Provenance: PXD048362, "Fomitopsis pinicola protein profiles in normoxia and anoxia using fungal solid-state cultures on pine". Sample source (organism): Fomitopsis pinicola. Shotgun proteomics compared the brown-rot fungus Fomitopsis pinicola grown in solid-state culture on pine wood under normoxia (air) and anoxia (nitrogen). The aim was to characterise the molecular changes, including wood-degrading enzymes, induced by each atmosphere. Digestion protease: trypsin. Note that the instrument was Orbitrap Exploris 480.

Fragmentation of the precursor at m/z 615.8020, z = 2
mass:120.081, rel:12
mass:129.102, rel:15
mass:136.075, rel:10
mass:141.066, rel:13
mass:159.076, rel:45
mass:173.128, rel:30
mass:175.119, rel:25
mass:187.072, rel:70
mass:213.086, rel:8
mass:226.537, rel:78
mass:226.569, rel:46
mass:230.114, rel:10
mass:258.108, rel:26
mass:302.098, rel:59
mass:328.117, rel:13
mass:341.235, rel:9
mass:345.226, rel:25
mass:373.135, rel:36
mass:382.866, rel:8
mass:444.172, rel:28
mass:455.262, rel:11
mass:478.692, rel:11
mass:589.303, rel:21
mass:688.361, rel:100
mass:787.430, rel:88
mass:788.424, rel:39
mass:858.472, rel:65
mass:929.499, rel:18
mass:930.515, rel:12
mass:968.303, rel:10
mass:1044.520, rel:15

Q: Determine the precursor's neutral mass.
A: 1229.589 Da, from (m/z − 1.00728) × 2.

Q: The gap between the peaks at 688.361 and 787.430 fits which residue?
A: The observed gap, 99.069, agrees with the residue mass of valine (V), 99.068.

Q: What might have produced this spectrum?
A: DADAAVVEDVAR, probability 0.99

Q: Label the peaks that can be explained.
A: 159.076 -> a2, 175.119 -> y1, 187.072 -> b2, 258.108 -> int. ADA, 302.098 -> b3, 345.226 -> y3, 373.135 -> b4, 444.172 -> b5, 688.361 -> y6, 787.430 -> y7, 858.472 -> y8, 929.499 -> y9

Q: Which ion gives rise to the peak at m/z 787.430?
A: The identity of the m/z 787.430 peak is y7: the last 7 residues (VVEDVAR), charge 1+.